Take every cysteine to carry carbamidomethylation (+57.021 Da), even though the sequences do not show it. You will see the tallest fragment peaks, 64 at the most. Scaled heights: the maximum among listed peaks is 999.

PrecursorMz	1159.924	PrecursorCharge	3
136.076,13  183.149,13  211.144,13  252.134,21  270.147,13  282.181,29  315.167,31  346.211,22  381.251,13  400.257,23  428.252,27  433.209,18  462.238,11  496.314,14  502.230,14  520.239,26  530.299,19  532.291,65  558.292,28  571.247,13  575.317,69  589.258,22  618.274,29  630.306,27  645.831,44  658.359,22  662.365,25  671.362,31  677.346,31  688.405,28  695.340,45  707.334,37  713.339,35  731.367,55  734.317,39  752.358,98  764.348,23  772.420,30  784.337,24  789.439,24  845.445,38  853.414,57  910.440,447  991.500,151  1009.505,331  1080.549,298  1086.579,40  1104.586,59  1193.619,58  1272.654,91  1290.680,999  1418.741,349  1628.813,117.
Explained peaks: Y immonium at 136.076; internal LP-28 at 183.149; internal LP at 211.144; internal LPA at 282.181; b3 at 315.167; y3 at 346.211; internal PLAV at 381.251; a4 at 400.257; b4 at 428.252; internal PATY at 433.209; internal PATYS at 520.239; y4 at 532.291; b5-17 at 558.292; b5 at 575.317; b6 at 688.405; y5 at 695.340; y6 at 752.358; b7-17 at 772.420; b7 at 789.439; y7 at 853.414; y8 at 910.440; b9 at 991.500; y9 at 1009.505; y10 at 1080.549; b10-18 at 1086.579; b10 at 1104.586; y11 at 1193.619; y12-18 at 1272.654; y12 at 1290.680; b13 at 1418.741
Candidates:
1. LSNIFLTSDISNLPATYSSYPLAVGTGYWAQK: 0.99
Formula: C161H241N37O49; Share of listed intensity explained: 83%; Backbone bonds with an ion: 18 of 31; Source protein: Attractin/MKLN-like beta-propeller domain-containing protein (PPAR00522_LOCUS9740, A0A7S0UVS6); Position in protein: 73-104; Order not shown by the fragments: L1-N3, S8-D9, S11-L13, P14-Y20, A30-K32

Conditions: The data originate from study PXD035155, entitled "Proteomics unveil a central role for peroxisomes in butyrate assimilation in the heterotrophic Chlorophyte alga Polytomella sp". Taxonomy: Polytomella sp. SAG 198.80. Digestion: trypsin. Acquisition was done on Q Exactive HF.